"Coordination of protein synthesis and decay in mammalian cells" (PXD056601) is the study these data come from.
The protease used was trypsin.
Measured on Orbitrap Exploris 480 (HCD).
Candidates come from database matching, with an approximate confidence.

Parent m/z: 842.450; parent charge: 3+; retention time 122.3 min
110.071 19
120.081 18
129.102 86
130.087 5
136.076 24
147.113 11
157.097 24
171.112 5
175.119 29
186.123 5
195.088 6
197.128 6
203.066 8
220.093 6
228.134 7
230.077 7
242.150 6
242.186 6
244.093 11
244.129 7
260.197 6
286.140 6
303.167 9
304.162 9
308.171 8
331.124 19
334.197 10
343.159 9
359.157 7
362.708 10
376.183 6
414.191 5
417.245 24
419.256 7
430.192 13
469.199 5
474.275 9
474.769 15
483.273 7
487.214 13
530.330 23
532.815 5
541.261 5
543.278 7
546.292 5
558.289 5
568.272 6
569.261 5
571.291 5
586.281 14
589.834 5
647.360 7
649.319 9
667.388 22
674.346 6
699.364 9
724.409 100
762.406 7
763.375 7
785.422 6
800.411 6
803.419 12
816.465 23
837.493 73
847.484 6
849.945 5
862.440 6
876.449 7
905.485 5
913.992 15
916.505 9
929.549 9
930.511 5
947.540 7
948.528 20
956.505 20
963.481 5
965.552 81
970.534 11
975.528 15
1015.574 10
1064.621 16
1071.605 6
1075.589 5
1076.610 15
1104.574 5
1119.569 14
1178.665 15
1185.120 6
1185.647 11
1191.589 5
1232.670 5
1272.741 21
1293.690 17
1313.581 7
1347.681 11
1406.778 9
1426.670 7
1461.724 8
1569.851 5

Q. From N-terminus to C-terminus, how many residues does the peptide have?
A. 22 amino acid residues.

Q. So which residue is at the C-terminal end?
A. R (arginine).

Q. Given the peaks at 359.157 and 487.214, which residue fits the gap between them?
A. The match is glutamine (Q): gap 128.057, residue mass 128.059.

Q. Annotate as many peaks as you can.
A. y1 +R at 175.119 | y2 +E at 304.162 | y3 +L at 417.245 | y4 +I at 530.330 | y5 +H at 667.388 | y5 2+ at 334.197 | y6 +G at 724.409 | y6 2+ at 362.708 | y7 +L at 837.493 | y8 +Q at 965.552 | y9 +V at 1064.621 | y9 2+ at 532.815 | y10 +N at 1178.665 | y10 2+ at 589.834 | y11 +D at 1293.690 | y12 +L at 1406.778 | y13 +Y at 1569.851 | y13 2+ at 785.422 | y14 2+ +E at 849.945 | y15 2+ +K at 913.992 | y16 2+ +L at 970.534 | y20 2+ at 1185.120 | b2 +GV at 157.097 | b3 +S at 244.129 | b4 +D at 359.157 | b5 +Q at 487.214 | b6 +V at 586.281 | b7 +L at 699.364 | b9 +KE at 956.505 | b10 +Y at 1119.569 | b12 +LD at 1347.681 | b12 2+ at 674.346 | b13 +N at 1461.724 | y8-H2O at 947.540 | y8-NH3 at 948.528 | y8-H2O 2+ at 474.275 | y8-NH3 2+ at 474.769 | y15-NH3 2+ at 905.485 | y18-NH3 2+ at 1075.589 | b5-H2O at 469.199 | b6-H2O at 568.272 | b6-NH3 at 569.261 | a2 at 129.102 | a6 at 558.289 | int(LG) at 171.112 | int(GH) at 195.088 | int(SD) at 203.066 | int(QV) at 228.134 | int(DN) at 230.077 | int(QL) at 242.150 | int(LK) at 242.186 | int(DQ) at 244.093 | int(LGH) at 308.171 | int(SDQ) at 331.124 | int(DQV) at 343.159 | int(VSDQ) at 430.192 | immonium H at 110.071 | immonium Y at 136.076

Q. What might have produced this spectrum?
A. GVSDQVLKEYLDNVQLGHILER
Estimated confidence: firm